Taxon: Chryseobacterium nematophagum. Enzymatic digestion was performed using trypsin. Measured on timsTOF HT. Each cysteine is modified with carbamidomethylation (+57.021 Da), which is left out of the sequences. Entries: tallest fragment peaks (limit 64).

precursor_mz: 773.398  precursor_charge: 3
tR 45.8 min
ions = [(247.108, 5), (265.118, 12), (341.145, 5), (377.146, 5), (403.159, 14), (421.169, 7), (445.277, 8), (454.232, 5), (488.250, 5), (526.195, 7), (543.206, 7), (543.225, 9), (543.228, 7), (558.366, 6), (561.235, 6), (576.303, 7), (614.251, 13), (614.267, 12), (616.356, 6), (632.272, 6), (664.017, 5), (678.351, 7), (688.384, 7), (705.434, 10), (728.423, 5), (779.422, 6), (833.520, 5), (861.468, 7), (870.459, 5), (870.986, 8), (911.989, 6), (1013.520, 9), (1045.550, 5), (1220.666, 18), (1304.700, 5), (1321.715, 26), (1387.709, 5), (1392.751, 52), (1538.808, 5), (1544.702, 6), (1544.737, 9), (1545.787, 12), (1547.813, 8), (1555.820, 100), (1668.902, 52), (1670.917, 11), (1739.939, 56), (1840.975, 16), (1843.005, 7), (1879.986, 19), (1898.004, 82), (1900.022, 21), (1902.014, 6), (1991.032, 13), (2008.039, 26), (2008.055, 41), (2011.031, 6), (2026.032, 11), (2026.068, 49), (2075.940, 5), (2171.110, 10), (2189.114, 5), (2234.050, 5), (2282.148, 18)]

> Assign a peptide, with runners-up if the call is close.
{"EYQGTALYATGNTDKFLANLK": "99%"}

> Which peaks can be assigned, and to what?
265.118: a2, 403.159: b3-H2O, 421.169: b3, 445.277: y4, 558.366: y5, 561.235: b5-H2O, 632.272: b6-H2O, 705.434: y6, 833.520: y7, 861.468: y16-H2O++, 870.459: y16++, 911.989: y17-H2O++, 1013.520: y19++, 1220.666: y11, 1304.700: y12-NH3, 1321.715: y12, 1392.751: y13, 1538.808: y14-NH3, 1555.820: y14, 1668.902: y15, 1739.939: y16, 1840.975: y17, 1879.986: y18-H2O, 1898.004: y18, 2008.055: y19-H2O, 2026.068: y19, 2171.110: y20-H2O, 2189.114: y20

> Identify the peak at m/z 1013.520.
The identity of the m/z 1013.520 peak is y19++: the last 19 residues (QGTALYATGNTDKFLANLK), charge 2+.

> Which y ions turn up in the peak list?
y4, y5, y6, y7, y11, y12, y13, y14, y15, y16, y17, y18, y19 and y20.

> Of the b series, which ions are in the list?
b3.